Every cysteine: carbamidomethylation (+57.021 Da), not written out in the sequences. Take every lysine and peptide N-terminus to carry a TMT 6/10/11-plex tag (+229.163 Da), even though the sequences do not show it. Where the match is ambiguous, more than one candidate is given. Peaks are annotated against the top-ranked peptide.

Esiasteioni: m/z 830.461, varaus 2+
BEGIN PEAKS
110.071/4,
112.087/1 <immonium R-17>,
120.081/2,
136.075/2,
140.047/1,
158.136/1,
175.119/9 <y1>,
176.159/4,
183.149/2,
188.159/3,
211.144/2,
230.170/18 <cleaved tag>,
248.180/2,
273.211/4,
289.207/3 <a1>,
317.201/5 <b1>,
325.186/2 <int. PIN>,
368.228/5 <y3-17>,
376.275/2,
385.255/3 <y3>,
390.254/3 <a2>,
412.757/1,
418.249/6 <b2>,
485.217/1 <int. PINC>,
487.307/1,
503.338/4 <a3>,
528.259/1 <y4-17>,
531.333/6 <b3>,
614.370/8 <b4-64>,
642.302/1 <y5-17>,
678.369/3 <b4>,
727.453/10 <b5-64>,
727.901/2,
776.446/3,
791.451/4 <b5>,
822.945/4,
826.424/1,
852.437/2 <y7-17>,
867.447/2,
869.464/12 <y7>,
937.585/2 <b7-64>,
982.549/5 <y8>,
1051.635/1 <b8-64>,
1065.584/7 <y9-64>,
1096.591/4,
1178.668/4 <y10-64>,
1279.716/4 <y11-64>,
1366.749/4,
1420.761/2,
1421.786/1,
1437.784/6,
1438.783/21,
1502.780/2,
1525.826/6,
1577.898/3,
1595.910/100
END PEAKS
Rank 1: STLM[+15.9949]LPINCPLR
Assignment confidence: very strong
Mods: oxidation on M4 | Intensity explained: 41% | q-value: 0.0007 | Protein: Dicer 1 (U3MHS9) | Location: 599-610 | Neutral mass: 1658.907 Da | Stretches of unproven order: P6-C9, P10-L11

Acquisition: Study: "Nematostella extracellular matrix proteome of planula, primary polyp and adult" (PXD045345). The sample material stems from Nematostella vectensis. Recorded for this sample: material: decellularized mesoglea (extracellular matrix). The peptides come from proteins digested with trypsin. Measurements were performed with Q Exactive as the instrument.